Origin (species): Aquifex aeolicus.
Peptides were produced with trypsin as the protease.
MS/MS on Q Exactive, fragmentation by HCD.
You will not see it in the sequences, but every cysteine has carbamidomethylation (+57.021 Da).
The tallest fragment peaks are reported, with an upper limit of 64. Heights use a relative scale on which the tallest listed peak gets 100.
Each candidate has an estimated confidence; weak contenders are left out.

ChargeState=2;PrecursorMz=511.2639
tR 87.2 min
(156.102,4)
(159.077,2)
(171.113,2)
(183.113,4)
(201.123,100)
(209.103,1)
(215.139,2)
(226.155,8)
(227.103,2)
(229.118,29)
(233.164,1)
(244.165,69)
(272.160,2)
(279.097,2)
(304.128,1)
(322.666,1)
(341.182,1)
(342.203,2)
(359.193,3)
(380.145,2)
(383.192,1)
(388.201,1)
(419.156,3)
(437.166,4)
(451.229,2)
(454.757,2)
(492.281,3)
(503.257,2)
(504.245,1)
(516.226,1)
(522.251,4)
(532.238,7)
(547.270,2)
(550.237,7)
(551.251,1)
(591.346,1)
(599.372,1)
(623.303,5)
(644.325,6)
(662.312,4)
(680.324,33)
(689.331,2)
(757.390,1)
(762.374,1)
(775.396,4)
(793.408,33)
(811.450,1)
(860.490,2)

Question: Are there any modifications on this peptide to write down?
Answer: No, none to report.

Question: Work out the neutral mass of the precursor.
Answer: It comes to 1020.513 Da, via (m/z − 1.00728) × 2.

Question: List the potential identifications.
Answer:
1) DILGTYDPK, 0.99

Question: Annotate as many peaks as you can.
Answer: 159.08 -> internal GT | 171.11 -> internal LG | 201.12 -> a2 | 226.16 -> y2-H2O | 229.12 -> b2 | 244.17 -> y2 | 272.16 -> internal LGT | 279.10 -> internal YD | 341.18 -> y3-H2O | 342.20 -> b3 | 359.19 -> y3 | 380.15 -> internal TYD | 388.20 -> y7-H2O(2+) | 437.17 -> internal GTYD | 504.25 -> y4-H2O | 522.25 -> y4 | 623.30 -> y5 | 662.31 -> y6-H2O | 680.32 -> y6 | 775.40 -> y7-H2O | 793.41 -> y7

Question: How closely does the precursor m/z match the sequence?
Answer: The expected m/z is 511.2637, making the error +0.5 ppm.